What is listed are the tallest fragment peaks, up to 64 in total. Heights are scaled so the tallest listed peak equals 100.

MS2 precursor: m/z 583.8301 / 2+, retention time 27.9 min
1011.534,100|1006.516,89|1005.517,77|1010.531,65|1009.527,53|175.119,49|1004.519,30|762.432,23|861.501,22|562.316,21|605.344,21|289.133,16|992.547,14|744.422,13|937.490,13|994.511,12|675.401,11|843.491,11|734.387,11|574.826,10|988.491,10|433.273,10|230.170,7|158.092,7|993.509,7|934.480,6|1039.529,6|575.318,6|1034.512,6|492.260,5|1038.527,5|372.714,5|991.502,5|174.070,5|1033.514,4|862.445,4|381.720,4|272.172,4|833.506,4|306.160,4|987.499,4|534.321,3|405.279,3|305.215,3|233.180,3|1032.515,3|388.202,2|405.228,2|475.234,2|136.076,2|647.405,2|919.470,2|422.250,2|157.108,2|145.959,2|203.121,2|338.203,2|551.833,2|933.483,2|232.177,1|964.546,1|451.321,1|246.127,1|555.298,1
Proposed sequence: [TMTpro]-QELSVMR
Match confidence: toss-up
Not ruled out: [TMTpro]-EQLSVMR (long shot)
Two adjacent residues could be the other way round.
Precursor neutral mass: 1165.646 Da
What each peak is for the first candidate:
y1-H2O: 157.108
y1-NH3: 158.092
y1: 175.119
y2-NH3: 289.133
whole tag: 305.215
y2: 306.160
y3-NH3: 388.202
y3: 405.228
a1: 405.279
b1: 433.273
y4-NH3: 475.234
y4: 492.260
a2: 534.321
b2: 562.316
parent-H2O++: 574.826
parent-NH3++: 575.318
y5: 605.344
a3: 647.405
b3: 675.401
y6: 734.387
b4-H2O: 744.422
b4: 762.432
a5: 833.506
b5-H2O: 843.491
b5: 861.501
a6: 964.546
b6: 992.547

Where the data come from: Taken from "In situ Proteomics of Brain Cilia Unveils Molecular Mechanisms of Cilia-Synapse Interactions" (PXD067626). In terms of species, the sample is from Mus musculus. Sample details: extract: streptavidin-enriched biotinylated proteins; fraction: fraction 5. The enzyme used for digestion was trypsin. Ions fragmented via HCD.